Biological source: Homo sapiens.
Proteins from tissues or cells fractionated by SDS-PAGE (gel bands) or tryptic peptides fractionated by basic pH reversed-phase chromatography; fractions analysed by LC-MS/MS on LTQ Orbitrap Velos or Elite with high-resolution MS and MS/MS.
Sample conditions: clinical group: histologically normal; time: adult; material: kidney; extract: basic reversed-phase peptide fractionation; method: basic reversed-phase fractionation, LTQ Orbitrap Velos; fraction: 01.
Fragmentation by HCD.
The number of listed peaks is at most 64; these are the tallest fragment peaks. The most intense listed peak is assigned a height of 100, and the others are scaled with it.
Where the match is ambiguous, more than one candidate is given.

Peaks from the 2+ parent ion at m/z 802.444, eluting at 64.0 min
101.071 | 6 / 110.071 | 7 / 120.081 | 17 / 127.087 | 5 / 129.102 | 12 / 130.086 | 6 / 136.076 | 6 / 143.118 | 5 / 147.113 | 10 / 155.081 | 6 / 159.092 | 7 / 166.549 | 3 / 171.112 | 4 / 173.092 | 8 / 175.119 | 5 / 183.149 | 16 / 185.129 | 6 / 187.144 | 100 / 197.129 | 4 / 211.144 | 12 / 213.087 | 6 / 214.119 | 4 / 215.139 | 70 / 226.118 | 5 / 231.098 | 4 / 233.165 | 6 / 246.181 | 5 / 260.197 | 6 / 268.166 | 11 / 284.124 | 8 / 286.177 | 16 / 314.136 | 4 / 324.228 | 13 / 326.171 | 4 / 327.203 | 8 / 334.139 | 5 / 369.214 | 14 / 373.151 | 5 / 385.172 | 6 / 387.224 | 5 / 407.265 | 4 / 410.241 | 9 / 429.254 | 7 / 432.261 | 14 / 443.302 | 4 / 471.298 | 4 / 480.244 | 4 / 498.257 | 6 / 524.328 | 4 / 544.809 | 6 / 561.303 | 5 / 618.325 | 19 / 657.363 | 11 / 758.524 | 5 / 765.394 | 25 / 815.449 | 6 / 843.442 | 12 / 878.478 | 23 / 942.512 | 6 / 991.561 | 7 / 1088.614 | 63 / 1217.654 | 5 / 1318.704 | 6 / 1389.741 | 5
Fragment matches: y1 +K at 147.113; y2 +V at 246.181; y3 +W at 432.261; y4 +E at 561.303; y5 +G at 618.325; y6 +F at 765.394; y7 +L at 878.478; y8 +I at 991.561; y9 +P at 1088.614; y9^2+ at 544.809; y10 +E at 1217.654; y11 +T at 1318.704; y12 +A at 1389.741; b2 +TL at 215.139; b3 +A at 286.177; b4 +T at 387.224; y1-18 at 129.102; y1-17 at 130.086; b2-18 at 197.129; b3-18 at 268.166; b4-18 at 369.214; b5-18 at 498.257; a2 at 187.144; int. AT-18 at 155.081; int. AT at 173.092; int. PI-28 at 183.149; int. LA at 185.129; int. PI at 211.144; int. TE-18 at 213.087; int. TE at 231.098; int. PIL at 324.228; int. FGE at 334.139; int. GEW at 373.151; int. PILF at 471.298; int. PILFGE at 657.363; imm. F at 120.081; imm. W at 159.092
Best candidate: TLATEPILFGEWVK (confidence 99%)
Mods: none
Molecular formula: C77H118N16O21
Matched intensity: 79%
Cleavages seen: 12 of 13
Protein match: Ketimine reductase mu-crystallin (CRYM, Q14894)
Protein positions: 205-218
Order not shown by the fragments: T1-L2